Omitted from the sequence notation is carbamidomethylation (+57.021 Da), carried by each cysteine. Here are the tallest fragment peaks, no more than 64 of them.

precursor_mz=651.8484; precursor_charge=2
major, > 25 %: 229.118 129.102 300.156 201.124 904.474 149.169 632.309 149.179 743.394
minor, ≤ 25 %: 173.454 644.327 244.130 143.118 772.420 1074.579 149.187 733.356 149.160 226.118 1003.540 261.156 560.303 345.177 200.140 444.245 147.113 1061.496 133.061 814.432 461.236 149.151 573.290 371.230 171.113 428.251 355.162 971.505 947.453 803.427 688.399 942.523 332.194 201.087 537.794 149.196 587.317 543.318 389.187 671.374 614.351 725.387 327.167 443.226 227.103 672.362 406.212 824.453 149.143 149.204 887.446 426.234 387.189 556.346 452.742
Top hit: VEAVTDKVEAKN 99%
PTMs: none; Calculated mass: 1301.6827 Da; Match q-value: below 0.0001; From protein: Uncharacterized protein (HMPREF0397_1450, D5RE15); Residues: 105-116
Peaks accounted for: 133.061 y1, 143.118 int(AV-CO), 171.113 int(AV), 200.140 int(AK), 201.087 int(EA), 201.124 a2, 229.118 b2, 244.130 y2-NH3, 261.156 y2, 300.156 b3, 327.167 int(TDK-H2O), 332.194 y3, 345.177 int(TDK), 387.189 int(AVTD), 428.251 int(KVEA), 443.226 y4-H2O, 444.245 int(VTDK), 452.742 y8 2+, 461.236 y4, 537.794 y10 2+, 560.303 y5, 671.374 y6-NH3, 688.399 y6, 725.387 b7-H2O, 743.394 b7, 803.427 y7, 824.453 b8-H2O, 887.446 y8-NH3, 904.474 y8, 971.505 b9, 1003.540 y9, 1074.579 y10
Further peaks fit a co-eluting peptide: DKNDVTPEQMK [z=2] - 147.113 y1, 406.212 y3, 632.309 y5, 733.356 y6, 947.453 y8, 1061.496 y9

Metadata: organism=Fusobacterium nucleatum subsp. nucleatum ATCC 23726. Experimental condition: strain: ATCC 23726; material: cells; genome: NZ_CP028109.1. Protein cleavage by trypsin. Data were collected with HCD fragmentation on Orbitrap Fusion.